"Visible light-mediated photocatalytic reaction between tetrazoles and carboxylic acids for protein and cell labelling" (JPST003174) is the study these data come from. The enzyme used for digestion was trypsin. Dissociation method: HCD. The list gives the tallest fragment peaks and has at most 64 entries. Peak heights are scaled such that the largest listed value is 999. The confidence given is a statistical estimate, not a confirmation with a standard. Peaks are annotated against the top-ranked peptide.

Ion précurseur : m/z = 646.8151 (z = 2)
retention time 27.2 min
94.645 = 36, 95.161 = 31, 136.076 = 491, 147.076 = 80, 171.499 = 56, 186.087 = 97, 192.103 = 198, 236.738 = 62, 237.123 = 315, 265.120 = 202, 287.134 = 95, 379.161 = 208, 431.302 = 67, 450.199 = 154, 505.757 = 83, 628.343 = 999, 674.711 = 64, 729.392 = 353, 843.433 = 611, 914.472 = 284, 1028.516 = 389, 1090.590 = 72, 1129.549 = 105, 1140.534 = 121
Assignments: 147.076 -> y1+ | 628.343 -> y5+ | 729.392 -> y6+ | 843.433 -> y7+ | 914.472 -> y8+ | 1028.516 -> y9+ | 1129.549 -> y10+ | 265.120 -> b2+ | 379.161 -> b3+ | 450.199 -> b4+ | 505.757 -> y9-H2O++ | 237.123 -> a2+ | 186.087 -> internal NA | 287.134 -> internal TNA | 136.076 -> Imm-Y
Rank 1: YTNANTPDRLQ
Confidence: confident
Mods: none | Cleavages seen: 7 of 10 | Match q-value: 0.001 | Measured neutral mass: 1291.616 Da | Termini: one end was not made by the enzyme | Residues whose order the peaks leave open: P7-L10